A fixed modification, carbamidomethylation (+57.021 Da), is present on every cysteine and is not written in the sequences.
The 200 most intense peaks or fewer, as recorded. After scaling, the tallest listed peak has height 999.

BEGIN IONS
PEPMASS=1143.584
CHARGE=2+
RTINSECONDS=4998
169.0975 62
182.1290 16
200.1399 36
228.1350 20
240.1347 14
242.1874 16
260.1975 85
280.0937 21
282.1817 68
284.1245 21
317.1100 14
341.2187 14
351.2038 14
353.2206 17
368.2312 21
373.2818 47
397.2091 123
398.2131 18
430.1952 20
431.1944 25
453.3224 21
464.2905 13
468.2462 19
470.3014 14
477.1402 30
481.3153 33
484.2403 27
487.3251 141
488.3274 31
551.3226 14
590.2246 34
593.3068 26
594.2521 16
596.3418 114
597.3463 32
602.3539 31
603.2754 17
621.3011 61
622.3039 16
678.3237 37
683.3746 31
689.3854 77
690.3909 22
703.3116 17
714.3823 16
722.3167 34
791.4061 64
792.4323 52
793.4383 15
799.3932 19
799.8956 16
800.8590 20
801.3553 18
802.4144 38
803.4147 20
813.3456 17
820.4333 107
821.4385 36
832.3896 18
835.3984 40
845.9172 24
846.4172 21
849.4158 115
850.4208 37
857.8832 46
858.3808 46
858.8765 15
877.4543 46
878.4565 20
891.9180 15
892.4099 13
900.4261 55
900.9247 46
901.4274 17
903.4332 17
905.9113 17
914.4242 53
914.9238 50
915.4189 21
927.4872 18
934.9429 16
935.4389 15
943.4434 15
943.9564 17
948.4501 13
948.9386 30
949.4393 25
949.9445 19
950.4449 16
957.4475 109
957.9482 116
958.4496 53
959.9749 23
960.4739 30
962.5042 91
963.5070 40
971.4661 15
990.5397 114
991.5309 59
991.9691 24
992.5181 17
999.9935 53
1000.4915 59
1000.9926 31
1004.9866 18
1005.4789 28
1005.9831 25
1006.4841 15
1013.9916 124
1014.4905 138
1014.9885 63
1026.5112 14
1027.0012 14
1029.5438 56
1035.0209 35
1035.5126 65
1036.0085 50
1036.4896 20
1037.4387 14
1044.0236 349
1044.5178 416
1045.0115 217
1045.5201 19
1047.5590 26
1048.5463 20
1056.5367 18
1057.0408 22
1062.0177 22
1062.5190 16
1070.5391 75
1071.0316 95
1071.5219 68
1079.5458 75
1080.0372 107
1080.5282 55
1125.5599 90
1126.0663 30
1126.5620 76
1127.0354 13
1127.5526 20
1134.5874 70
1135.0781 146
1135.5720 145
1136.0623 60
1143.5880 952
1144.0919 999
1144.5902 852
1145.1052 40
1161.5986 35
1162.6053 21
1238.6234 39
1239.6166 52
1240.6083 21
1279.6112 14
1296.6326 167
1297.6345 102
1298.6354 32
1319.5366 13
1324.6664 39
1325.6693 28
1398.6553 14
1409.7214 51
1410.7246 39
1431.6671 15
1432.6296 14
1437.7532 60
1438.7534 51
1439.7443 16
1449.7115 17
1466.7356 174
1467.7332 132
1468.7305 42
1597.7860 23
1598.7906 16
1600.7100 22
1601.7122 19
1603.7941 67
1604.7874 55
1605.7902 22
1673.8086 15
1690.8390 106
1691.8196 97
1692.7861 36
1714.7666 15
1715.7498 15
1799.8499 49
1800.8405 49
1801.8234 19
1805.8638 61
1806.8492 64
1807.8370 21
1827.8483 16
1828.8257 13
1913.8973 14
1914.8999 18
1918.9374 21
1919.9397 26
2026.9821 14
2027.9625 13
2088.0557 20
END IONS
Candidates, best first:
#1 KAPALDSHGIGNYLCSDNLLK - 99%
Mods: only the fixed ones; Elemental formula: C99H160N28O32S; Theoretical neutral mass: 2285.1474 Da; Intensity explained: 81%; From protein: beta-glucosidase (692627, Q86D78); Order taken from the database: P3-A4
Fragment matches: 1144.0919 [prec^2+i]; 1143.5880 [prec^2]; 1144.5902 [prec^2+2i]; 1044.5178 [y19^2+i]; 1044.0236 [y19^2]; 1045.0115 [y19^2+2i]; 1466.7356 [y13]; 1296.6326 [y11]; 1135.0781 [prec-NH3^2]; 1135.5720 [prec-NH3^2+i]; 487.3251 [y4]; 1014.4905 [b19^2+i]; 1467.7332 [y13+i]; 1013.9916 [b19^2]; 397.2091 [PALD internal]; 957.9482 [b18^2+i]; 849.4158 [y7]; 596.3418 [b6]; 990.5397 [b10]; 957.4475 [b18^2]; 820.4333 [b8]; 1690.8390 [y15]; 1297.6345 [y11+i]; 1071.0316 [b20^2+i]; 962.5042 [y8]; 1125.5599 [y9]; 260.1975 [y2]; 689.3854 [y6]; 1126.5620 [y9+i]; 1070.5391 [b20^2]; 1079.5458 [y20^2]; 1134.5874 [prec-H2O^2]; 282.1817 [PAL internal]; 1603.7941 [y14]; 1035.5126 [y19-NH3^2]; 1014.9885 [b19^2+2i]; 169.0975 [AP internal]; 621.3011 [PALDSH internal]; 1805.8638 [y16]; 1437.7532 [b14]; 1029.5438 [b11-H2O]; 900.4261 [b17^2]; 1604.7874 [y14+i]; 958.4496 [b18^2+2i]; 1239.6166 [y10]; 1409.7214 [y12]; 1438.7534 [b14+i]; 1036.0085 [y19-NH3^2+i]; 1799.8499 [b17]; 1800.8405 [b17+i]; 373.2818 [y3]; 900.9247 [b17^2+i]; 877.4543 [b9]; 1468.7305 [y13+2i]; 963.5070 [y8+i]; 1410.7246 [y12+i]; 1324.6664 [b13]; 850.4208 [y7+i]; 200.1399 [b2]; 821.4385 [b8+i]; 1035.0209 [y19-H2O^2]; 1161.5986 [b12]; 481.3153 [b5]; 1298.6354 [y11+2i]; 597.3463 [b6+i]; 683.3746 [b7]; 602.3539 [y5]; 488.3274 [y4+i]; 477.1402 [CSDN internal]; 948.9386 [b18-NH3^2]; 960.4739 [y17^2+i]; 1005.4789 [b19-NH3^2]; 1325.6693 [b13+i]; 484.2403 [PALDS internal]; 1919.9397 [y17+i]; 1047.5590 [b11]; 949.4393 [b18-NH3^2+i]; 1005.9831 [b19-NH3^2+i]; 845.9172 [y15^2]; 1597.7860 [b15]; 959.9749 [y17^2]; 690.3909 [y6+i]; 1605.7902 [y14+2i]; 1062.0177 [b20-NH3^2]; 846.4172 [y15^2+i]; 1918.9374 [y17]; 368.2312 [b4]; 1162.6053 [b12+i]; 453.3224 [a5]; 228.1350 [NL internal]; 430.1952 [SDNL internal]; 878.4565 [b9+i]; 949.9445 [b18-NH3^2+2i]; 799.3932 [b15^2]; 1045.5201 [y19^2+3i]; 398.2131 [PALD internal+i]; 1914.8999 [b18+i]; 832.3896 [y7-NH3]; 1004.9866 [b19-H2O^2]; 901.4274 [b17^2+2i]; 353.2206 [APAL internal]; 903.4332 [y16^2]; 1449.7115 [y13-NH3]; 182.1290 [b2-H2O]; 950.4449 [b18-NH3^2+3i]; 1062.5190 [b20-NH3^2+i]; 242.1874 [y2-H2O]; 1598.7906 [b15+i]; 622.3039 [PALDSH internal+i]; 799.8956 [b15^2+i]; 1439.7443 [b14+2i]; 1673.8086 [y15-NH3]; 1006.4841 [b19-NH3^2+2i]; 891.9180 [b17-NH3^2]; 240.1347 [APA internal]; 317.1100 [SDN internal]; 1913.8973 [b18]; 351.2038 [b4-NH3]; 470.3014 [y4-NH3]; 341.2187 [NLL internal]; 2026.9821 [b19]; 1279.6112 [y11-NH3]; 948.4501 [b18-H2O^2]; 464.2905 [b5-NH3]

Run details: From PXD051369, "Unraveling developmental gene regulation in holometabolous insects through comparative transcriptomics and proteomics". The sample comes from Bombyx mori. Sample details: material: whole animal; time: pupa, day 3 post-pupation; stage: pupa. Digestion: trypsin. MS instrument: Orbitrap Exploris 480 | fragmentation: HCD.